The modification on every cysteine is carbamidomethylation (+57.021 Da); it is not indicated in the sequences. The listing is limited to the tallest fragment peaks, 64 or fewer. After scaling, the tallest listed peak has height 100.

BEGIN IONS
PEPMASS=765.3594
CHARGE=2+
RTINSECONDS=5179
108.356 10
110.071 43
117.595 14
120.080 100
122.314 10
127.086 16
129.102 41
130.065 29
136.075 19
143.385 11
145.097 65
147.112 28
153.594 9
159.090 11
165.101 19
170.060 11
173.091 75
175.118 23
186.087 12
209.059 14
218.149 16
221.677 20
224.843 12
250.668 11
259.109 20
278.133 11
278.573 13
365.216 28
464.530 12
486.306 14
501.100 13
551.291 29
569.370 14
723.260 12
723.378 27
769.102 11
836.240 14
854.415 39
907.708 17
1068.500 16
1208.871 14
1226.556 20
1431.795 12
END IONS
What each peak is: 147.112 (y1) | 218.149 (y2) | 365.216 (y3) | 551.291 (y4) | 723.378 (y6) | 854.415 (y7) | 1068.500 (y9) | 173.091 (b2) | 129.102 (y1-H2O) | 145.097 (a2) | 120.080 (immonium F) | 159.090 (immonium W)
Likeliest peptide: TAMGTDVMTAWFAK (confidence 99%)
Theoretical neutral mass: 1528.7054 Da
Precursor error: -0.8 ppm
Intensity explained: 50%
Bond coverage: 8 of 13
Source protein: Uncharacterized protein (NITMOv2_2068, A0A0K2GC11)
Residues the ladder does not order: T1-A2, M3-T5, D6-V7, T9-A10

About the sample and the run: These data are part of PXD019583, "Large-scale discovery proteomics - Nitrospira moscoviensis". The sample was taken from Nitrospira moscoviensis. Conditions of this sample: run type: fraction series; strain: M-1; genome: NZ_CP011801.1; material: cells; medium: NOB mineral salts medium with nitrite; setting: membrane bioreactor, steady state; extract: soluble protein fraction, high pH reversed-phase fractionated; fraction: high pH fraction 7. Cleaved with trypsin. The instrument used was Q Exactive.